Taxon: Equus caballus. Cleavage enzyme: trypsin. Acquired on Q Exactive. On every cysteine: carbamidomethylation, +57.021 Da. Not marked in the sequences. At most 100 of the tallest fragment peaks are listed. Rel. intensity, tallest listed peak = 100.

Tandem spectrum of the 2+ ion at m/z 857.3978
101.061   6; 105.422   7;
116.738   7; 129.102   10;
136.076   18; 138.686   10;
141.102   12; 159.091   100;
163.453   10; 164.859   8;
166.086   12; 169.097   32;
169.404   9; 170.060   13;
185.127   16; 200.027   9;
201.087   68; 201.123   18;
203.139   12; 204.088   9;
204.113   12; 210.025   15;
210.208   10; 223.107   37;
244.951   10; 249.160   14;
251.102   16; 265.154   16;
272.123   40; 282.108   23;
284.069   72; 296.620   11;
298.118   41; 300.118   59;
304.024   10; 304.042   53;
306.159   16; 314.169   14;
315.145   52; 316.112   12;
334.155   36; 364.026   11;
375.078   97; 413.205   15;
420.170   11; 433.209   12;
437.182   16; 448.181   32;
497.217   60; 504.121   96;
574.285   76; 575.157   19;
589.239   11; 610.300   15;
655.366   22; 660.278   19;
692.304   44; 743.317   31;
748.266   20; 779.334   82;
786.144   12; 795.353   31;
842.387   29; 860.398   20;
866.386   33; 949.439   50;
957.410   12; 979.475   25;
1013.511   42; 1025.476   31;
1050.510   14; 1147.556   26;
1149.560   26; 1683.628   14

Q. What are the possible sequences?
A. SYWQSLGISPFHEY
Conf.: 99%

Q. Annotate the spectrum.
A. immonium Y (136.076), immonium W (159.091), a2 (223.107), b2 (251.102), b3 (437.182), y3 (448.181), y5 (692.304), y6 (779.334), y8 (949.439), y10 (1149.560)

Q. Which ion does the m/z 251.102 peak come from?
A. Ion b2 is the peak at m/z 251.102: the first 2 residues (SY), charge 1+.